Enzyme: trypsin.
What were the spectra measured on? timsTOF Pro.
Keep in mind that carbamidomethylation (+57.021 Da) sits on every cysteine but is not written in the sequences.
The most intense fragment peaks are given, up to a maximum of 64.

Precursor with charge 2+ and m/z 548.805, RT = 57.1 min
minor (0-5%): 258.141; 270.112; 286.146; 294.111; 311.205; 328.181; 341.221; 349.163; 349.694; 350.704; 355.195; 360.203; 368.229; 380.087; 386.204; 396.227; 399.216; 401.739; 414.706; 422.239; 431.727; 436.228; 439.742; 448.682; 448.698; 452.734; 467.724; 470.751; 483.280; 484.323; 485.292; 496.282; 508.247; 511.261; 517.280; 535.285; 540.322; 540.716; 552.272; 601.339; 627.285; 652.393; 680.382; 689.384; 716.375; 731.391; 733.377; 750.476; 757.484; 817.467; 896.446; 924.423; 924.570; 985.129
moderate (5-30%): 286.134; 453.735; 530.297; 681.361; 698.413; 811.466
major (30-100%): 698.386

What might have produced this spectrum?
1. DGLLPAGLGQR (firm, 99%)

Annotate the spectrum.
258.141 → a3
286.134 → b3
286.146 → y2-NH3
349.694 → y7++
360.203 → y3
399.216 → b4
496.282 → b5
530.297 → y5
601.339 → y6
681.361 → y7-NH3
698.386 → y7
811.466 → y8
924.570 → y9

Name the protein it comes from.
Epiplakin 1 (EPPK1, A0A3Q1LMV9), residues 1267 to 1277.

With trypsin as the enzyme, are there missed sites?
No missed sites.

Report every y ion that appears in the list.
y3, y5, y6, y7, y8 and y9.